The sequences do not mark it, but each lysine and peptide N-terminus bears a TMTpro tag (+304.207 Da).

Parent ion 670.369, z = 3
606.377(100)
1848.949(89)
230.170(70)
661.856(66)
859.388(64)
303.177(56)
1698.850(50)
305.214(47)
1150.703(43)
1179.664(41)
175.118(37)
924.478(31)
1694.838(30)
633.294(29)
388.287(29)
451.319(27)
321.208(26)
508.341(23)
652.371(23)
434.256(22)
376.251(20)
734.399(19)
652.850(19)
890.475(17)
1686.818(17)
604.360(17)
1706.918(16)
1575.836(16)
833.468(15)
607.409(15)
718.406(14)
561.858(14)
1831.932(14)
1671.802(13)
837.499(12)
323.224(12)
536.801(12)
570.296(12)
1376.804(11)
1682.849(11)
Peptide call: EGLNKPESNEQR
Certainty: secure, 99%
PTMs: only the fixed ones; Elemental formula: C72[13C]14H143N21[15N]4O29; Theoretical neutral mass: 2008.0835 Da; Cleavages seen: 7 of 11; Protein match: Actin-related protein 8 (Actr8, Q8R2S9); Measured neutral mass: 2008.085 Da
Fragment assignments:
859.388	y7
303.177	y2
305.214	cleaved tag
1150.703	b5
175.118	y1
633.294	y5
434.256	b1
604.360	b3
1706.918	b10
1575.836	y11
718.406	b4
1376.804	b7

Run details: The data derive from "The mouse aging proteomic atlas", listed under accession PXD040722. The sample was obtained from Mus musculus. Peptides were generated by digestion with trypsin. The spectra were recorded on Orbitrap Fusion Lumos.